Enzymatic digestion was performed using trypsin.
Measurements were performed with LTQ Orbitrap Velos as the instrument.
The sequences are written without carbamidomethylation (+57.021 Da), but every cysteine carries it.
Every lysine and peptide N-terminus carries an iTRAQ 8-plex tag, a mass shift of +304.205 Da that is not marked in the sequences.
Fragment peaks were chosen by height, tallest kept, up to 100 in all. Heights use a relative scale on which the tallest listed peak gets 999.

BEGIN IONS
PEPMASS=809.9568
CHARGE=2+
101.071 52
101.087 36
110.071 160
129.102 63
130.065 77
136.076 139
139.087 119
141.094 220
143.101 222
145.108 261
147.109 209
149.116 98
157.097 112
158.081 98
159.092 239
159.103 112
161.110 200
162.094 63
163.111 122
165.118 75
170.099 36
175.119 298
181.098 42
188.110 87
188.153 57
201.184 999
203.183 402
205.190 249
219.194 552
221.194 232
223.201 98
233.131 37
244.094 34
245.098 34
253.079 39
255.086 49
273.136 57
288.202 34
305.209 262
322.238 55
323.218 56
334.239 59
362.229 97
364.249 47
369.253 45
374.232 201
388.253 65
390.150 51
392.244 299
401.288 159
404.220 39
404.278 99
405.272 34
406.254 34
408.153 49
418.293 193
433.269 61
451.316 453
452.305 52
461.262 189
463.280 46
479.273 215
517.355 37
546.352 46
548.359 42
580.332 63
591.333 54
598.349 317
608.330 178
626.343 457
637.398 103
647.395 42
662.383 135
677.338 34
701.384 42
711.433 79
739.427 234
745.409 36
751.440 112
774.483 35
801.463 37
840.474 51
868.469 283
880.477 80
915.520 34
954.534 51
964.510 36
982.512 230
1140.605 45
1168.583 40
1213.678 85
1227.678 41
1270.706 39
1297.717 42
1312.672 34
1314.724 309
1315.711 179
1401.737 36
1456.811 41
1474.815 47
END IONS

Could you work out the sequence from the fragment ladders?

Precursor m/z 809.9568, charge 2+, neutral mass 1617.899 Da.

y series, C-terminal residue first, counted from water plus a proton (19.018):
y1 451.316: +432.298 = K(+304.21)
y2 637.398: +186.082 = W
y3 751.440: +114.042 = N
y4 880.477: +129.037 = E
y 1227.678: +347.201 = an unassigned stretch
Spacing between the final y ion and MH+: 391.23 = S with the terminal +304.21

b series, N-terminal residue first, counted from a proton (1.007):
b1 392.244: +391.237 = S with the terminal +304.21
b2 479.273: +87.029 = S
b3 626.343: +147.070 = F
b4 739.427: +113.084 = L/I
b5 868.469: +129.042 = E
b6 982.512: +114.043 = N
b7 1168.583: +186.071 = W
(MH+ - H2O) less the final b ion: 432.31 = K(+304.21)

The matched sequence, SSFIENWK, has a theoretical mass of 1617.898 Da. Caveat: nothing in these steps tells L from I.

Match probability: 99%
Fragment assignments: imm. W = 159.092 | intact tag = 305.209 | a1 = 364.249 | b1 = 392.244 | y1 = 451.316 | b2-18 = 461.262 | b2 = 479.273 | a3 = 598.349 | b3-18 = 608.330 | b3 = 626.343 | y2 = 637.398 | a4 = 711.433 | b4 = 739.427 | y3 = 751.440 | a5 = 840.474 | b5 = 868.469 | y4 = 880.477 | b6-18 = 964.510 | b6 = 982.512 | b7 = 1168.583 | y7 = 1227.678